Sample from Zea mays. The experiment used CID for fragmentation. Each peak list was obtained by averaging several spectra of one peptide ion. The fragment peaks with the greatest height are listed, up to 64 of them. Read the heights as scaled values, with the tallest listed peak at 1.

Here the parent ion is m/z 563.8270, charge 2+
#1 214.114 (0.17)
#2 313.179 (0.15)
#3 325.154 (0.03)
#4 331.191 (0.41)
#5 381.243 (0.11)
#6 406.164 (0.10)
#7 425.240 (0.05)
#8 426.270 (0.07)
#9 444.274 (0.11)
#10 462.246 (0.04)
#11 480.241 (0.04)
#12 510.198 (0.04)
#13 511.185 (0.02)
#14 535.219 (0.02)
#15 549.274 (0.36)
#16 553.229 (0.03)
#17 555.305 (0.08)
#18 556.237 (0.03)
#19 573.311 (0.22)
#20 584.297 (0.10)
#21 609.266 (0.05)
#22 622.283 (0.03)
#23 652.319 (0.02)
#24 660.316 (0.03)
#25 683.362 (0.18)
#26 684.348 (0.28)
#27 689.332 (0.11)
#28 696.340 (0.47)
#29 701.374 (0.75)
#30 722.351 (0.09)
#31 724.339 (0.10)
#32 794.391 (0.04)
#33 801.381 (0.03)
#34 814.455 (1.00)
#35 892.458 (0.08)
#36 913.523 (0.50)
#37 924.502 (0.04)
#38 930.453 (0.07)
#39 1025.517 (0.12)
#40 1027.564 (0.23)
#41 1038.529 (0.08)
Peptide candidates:
1. VNVLQELPSK [99%]
Modifications: none; Share of listed intensity explained: 64%; Stretches of unproven order: P8-K10
Explained peaks: 814.455 [y7]; 701.374 [y6]; 913.523 [y8]; 331.191 [y3]; 684.348 [y6-NH3]; 1027.564 [y9]; 573.311 [y5]; 683.362 [b6]; 214.114 [b2]; 313.179 [b3]; 444.274 [y4]; 555.305 [p-NH3^2]; 426.270 [b4]